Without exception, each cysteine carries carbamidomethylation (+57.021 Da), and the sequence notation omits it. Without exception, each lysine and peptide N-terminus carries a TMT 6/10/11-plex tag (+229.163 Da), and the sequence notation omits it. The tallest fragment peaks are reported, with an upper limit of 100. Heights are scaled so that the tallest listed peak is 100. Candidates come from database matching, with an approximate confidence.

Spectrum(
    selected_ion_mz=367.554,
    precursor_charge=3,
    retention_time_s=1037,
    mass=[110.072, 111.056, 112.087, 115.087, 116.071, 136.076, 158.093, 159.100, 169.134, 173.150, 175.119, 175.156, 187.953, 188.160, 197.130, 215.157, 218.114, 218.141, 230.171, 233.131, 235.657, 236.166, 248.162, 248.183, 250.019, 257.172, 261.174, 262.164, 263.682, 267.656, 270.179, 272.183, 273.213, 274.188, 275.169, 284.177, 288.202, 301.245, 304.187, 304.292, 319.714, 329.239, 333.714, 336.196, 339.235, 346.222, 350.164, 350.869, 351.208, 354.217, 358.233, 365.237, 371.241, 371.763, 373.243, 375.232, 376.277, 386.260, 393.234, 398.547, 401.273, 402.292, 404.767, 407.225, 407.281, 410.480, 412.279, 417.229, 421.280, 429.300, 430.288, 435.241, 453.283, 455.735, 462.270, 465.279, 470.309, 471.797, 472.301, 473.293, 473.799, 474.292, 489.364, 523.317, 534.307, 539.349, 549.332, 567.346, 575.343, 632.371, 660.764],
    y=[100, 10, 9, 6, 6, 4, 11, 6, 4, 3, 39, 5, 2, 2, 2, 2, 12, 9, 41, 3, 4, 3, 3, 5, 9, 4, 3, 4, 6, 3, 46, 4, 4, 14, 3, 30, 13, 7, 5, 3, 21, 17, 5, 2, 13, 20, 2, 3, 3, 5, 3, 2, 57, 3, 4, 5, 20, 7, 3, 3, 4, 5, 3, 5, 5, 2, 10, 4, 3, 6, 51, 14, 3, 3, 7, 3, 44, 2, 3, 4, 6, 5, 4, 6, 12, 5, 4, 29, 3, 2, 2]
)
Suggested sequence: VTHVM(+15.99)IR (99%)
Formula: C45[13C]4H86N13[15N]O12S
Monoisotopic mass: 1099.6375 Da
Cleavages seen: 6 of 6
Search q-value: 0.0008
Protein: Tyrosine-protein phosphatase non-receptor type 11 (Ptpn11, P41499)
Position in protein: 167-173
Protein's organism: Rattus norvegicus
Order not fixed by the main ion series: none
Ions assigned:
| m/z | ion |
|---|---|
| 175.119 | y1 |
| 288.202 | y2 |
| 435.241 | y3 |
| 534.307 | y4 |
| 267.656 | y4^2+ |
| 329.239 | b1 |
| 430.288 | b2 |
| 567.346 | b3 |
| 284.177 | b3^2+ |
| 333.714 | b4^2+ |
| 407.225 | b5^2+ |
| 158.093 | y1-NH3 |
| 371.241 | y3-CH4SO |
| 417.229 | y3-H2O |
| 470.309 | y4-CH4SO |
| 235.657 | y4-CH4SO^2+ |
| 412.279 | b2-H2O |
| 549.332 | b3-H2O |
| 275.169 | b3-H2O^2+ |
| 301.245 | a1 |
| 402.292 | a2 |
| 539.349 | a3 |
| 346.222 | p-CH4SO^3+ |
| 110.072 | H immonium |
| 112.087 | R-NH3 immonium |
| 230.171 | cleaved tag |

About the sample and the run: The biological source of the sample is Rattus norvegicus. Proteins were digested with trypsin. Setup: Q Exactive HF, HCD.